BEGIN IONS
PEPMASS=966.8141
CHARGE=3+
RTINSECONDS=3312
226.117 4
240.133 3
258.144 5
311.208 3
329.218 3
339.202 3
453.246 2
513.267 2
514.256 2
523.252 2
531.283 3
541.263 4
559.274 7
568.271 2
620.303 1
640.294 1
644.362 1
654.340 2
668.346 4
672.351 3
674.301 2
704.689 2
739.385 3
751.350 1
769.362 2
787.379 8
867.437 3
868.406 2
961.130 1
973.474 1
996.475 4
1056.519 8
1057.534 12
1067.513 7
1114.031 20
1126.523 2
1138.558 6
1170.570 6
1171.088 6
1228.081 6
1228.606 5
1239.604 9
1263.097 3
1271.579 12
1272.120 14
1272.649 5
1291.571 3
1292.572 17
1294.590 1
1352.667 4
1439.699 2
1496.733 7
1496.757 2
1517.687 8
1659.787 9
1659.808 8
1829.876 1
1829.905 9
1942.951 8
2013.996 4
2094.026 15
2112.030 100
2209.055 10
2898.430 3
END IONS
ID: IGSVSDIDPANGIYGSLTAAEQAHQQQK (99%)
Chemical formula: C123H196N36O45
Protein match: LIM and SH3 domain protein Lasp (Lasp, Q8I7C3)
Location: 528-555
Species: Drosophila melanogaster
Precursor neutral mass: 2897.420 Da
Stretches of unproven order: I1-S3, P9-N11, Q25-K28
Assignments: [(2112.030, "y20"), (1114.031, "y21 2+"), (2094.026, "y20-H2O"), (1271.579, "y24 2+"), (2209.055, "y21-H2O"), (1239.604, "b13"), (1659.787, "y15"), (1829.905, "y17"), (1056.519, "y20 2+"), (787.379, "b8"), (1659.808, "b17"), (559.274, "b6"), (1067.513, "y9"), (1138.558, "y10"), (1170.570, "y22 2+"), (1228.081, "y23 2+"), (258.144, "b3"), (541.263, "b6-H2O"), (2013.996, "b21-H2O"), (668.346, "y5"), (996.475, "y8"), (1352.667, "y12"), (240.133, "b3-H2O"), (339.202, "b4-H2O"), (1263.097, "y24-NH3 2+"), (531.283, "y4"), (739.385, "y6"), (867.437, "y7"), (672.351, "b7"), (1439.699, "y13"), (1126.523, "b12"), (654.340, "b7-H2O"), (1496.757, "y14"), (769.362, "b8-H2O"), (514.256, "y4-NH3"), (453.246, "internal PANGI"), (620.303, "y11 2+"), (961.130, "p-NH3 3+")]

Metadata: Material from Drosophila melanogaster was analysed. The sample was digested using trypsin. Instrument: Orbitrap Fusion Lumos.